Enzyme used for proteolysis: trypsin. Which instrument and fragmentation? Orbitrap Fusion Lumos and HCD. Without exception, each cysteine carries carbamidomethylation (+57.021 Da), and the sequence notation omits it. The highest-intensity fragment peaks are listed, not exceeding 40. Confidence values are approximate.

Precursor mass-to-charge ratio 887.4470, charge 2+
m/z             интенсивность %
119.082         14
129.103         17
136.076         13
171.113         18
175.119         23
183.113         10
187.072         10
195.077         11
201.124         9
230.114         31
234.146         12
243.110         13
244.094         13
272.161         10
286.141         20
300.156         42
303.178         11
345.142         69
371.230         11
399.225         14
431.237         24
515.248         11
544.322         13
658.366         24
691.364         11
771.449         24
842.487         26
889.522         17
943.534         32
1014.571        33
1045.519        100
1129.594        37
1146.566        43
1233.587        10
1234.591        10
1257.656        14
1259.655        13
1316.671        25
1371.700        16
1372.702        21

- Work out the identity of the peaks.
  234.15 y_2 +SK
691.36 y_6
1045.52 y_9 +PQE
1146.57 y_10 +T
1259.66 y_11 +L
1316.67 y_12 +G
230.11 b_2 +TQ
345.14 b_3 +D
515.25 b_5 +LG
129.10 y_1-H2O
272.16 internal-GLT
286.14 internal-DLG
399.23 internal-DLGL

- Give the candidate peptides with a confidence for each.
  TQDLGLTPQESEQLSK [0.99]

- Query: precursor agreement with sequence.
  The theoretical m/z is 887.4469, which gives an error of +0.1 ppm.